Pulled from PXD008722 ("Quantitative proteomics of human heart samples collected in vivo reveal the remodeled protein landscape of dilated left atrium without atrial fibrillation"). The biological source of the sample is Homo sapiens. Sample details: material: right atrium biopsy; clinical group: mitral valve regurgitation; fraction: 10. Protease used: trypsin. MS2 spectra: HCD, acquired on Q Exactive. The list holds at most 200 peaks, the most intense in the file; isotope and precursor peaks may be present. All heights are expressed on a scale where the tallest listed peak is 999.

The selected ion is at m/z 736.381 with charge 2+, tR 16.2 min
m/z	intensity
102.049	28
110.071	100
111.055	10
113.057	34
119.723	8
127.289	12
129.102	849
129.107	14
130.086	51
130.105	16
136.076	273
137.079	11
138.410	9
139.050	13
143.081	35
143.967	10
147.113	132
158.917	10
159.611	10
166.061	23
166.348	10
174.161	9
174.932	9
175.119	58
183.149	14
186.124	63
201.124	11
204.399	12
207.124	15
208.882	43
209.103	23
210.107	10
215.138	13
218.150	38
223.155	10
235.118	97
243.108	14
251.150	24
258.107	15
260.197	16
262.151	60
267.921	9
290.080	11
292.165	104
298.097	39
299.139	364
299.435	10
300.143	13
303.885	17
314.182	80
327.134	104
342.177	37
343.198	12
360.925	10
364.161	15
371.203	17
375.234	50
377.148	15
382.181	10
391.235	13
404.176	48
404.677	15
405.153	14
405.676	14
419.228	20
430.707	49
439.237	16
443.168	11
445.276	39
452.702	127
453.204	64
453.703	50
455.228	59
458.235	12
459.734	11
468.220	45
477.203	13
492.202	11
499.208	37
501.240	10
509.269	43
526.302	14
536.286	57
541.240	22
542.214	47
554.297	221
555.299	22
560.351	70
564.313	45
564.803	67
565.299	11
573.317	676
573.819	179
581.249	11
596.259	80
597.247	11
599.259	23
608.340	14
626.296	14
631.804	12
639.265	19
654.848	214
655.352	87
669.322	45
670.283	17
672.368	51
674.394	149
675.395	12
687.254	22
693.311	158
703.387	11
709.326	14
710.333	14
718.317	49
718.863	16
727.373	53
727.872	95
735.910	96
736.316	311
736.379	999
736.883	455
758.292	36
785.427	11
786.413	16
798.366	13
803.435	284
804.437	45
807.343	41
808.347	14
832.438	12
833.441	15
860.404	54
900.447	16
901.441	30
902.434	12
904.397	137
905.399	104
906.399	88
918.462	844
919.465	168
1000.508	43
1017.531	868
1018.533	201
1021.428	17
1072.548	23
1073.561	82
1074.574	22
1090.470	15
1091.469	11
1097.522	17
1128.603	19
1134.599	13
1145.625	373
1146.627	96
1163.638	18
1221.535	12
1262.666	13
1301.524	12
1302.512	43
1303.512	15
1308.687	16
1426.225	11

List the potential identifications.
YYKVDENGKISR [0.99]

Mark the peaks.
736.379 [precursor(2+)] | 1017.531 [y9] | 918.462 [y8] | 573.317 [y10(2+)] | 736.883 [precursor(2+) 13C] | 1145.625 [y10] | 299.139 [a2] | 803.435 [y7] | 136.076 [Y immonium] | 554.297 [b4] | 654.848 [y11(2+)] | 1018.533 [y9 13C] | 573.819 [y10(2+) 13C] | 919.465 [y8 13C] | 674.394 [y6] | 292.165 [int. YK] | 327.134 [b2] | 1146.627 [y10 13C] | 727.872 [precursor-17(2+)] | 655.352 [y11(2+) 13C] | 560.351 [y5] | 564.803 [y10-17(2+)] | 186.124 [int. GK] | 262.151 [y2] | 455.228 [b3] | 175.119 [y1] | 536.286 [b4-18] | 727.373 [precursor-18(2+)] | 375.234 [y3] | 804.437 [y7 13C] | 669.322 [b5] | 564.313 [y10-18(2+)] | 1000.508 [y9-17] | 509.269 [y9(2+)] | 901.441 [y8-17] | 555.299 [b4 13C] | 1128.603 [y10-17] | 1097.522 [b9] | 1308.687 [y11] | 900.447 [y8-18] | 786.413 [y7-17] | 526.302 [a4] | 798.366 [b6] | 300.143 [a2 13C] | 391.235 [int. YKV] | 343.198 [int. KVD] | 675.395 [y6 13C] | 201.124 [int. IS] | 565.299 [y10-17(2+) 13C] | 459.734 [y8(2+)] | 785.427 [y7-18] | 137.079 [Y immonium 13C]